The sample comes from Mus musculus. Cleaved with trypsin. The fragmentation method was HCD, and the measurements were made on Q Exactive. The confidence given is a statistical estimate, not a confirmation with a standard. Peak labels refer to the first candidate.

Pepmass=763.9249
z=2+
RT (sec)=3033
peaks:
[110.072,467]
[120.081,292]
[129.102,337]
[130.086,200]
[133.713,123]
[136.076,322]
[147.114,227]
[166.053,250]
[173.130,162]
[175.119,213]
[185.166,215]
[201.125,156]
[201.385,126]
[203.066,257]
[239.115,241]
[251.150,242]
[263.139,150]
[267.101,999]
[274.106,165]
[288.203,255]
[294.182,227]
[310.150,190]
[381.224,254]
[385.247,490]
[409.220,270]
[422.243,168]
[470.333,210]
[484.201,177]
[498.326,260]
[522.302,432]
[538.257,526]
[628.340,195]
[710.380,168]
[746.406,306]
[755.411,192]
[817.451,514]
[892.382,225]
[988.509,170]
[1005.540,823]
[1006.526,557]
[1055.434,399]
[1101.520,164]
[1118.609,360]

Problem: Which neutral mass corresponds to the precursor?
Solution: Subtract 1.00728 from the m/z and multiply the result by 2: 1525.835 Da.

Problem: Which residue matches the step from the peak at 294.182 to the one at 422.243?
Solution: Here the gap is 128.061, a match for glutamine (Q) with its residue mass of 128.059.

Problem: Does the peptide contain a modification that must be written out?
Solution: The answer is no.

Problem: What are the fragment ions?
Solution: y1 = 147.11, y2 = 294.18, y3 = 422.24, y7 = 817.45, y9 = 1005.54, y10 = 1118.61, y11^2 = 628.34, b4 = 409.22, b5 = 522.30, b7 = 710.38, y1-H2O = 129.10, y1-NH3 = 130.09, y9-NH3 = 988.51, a4 = 381.22, prec-NH3^2 = 755.41, int. ATH = 310.15, immonium H = 110.07, immonium F = 120.08

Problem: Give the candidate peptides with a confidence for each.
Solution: VATHLSTPQGLQFK
Assignment confidence: secure

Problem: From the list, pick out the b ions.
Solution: b4, b5 and b7.

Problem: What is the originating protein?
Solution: Tenascin-R (Tnr, Q8BYI9), residues 411 to 424.

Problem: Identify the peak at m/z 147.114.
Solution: Assignment for m/z 147.114: y1, i.e. the last residue (K), charge 1+.

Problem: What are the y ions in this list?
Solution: y1, y2, y3, y7, y9, y10 and y11.